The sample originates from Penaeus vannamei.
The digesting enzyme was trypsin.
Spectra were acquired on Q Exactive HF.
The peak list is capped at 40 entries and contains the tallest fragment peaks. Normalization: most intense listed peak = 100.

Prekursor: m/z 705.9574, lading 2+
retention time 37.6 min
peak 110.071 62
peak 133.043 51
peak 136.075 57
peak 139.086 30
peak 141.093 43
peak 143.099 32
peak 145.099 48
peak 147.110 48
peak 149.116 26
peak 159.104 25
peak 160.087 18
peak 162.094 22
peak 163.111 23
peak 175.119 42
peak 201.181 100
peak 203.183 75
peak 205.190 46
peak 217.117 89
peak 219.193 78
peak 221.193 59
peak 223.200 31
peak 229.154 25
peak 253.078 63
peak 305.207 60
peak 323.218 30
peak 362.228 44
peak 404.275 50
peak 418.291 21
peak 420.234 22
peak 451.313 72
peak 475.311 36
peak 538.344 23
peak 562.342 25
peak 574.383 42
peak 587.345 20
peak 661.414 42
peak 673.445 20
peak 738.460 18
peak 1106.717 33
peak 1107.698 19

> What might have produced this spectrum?
(itraq8)-GLVVSISK(itraq8) (confidence 99%)

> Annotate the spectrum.
451.313: y1; 538.344: y2; 738.460: y4; 362.228: b1; 475.311: b2; 574.383: b3; 673.445: b4; 305.207: whole tag

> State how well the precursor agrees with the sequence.
The m/z should be 705.9606 in theory, so the error is -4.6 ppm.

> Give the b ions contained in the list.
b1, b2, b3 and b4.

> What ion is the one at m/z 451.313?
m/z 451.313 corresponds to y1, i.e. the last residue (K), charge 1+.

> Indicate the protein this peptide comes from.
VWFA domain-containing protein (C7M84_017340, A0A3R7LUJ4), residues 31 to 38; the same sequence is also encoded elsewhere (other genes: 1).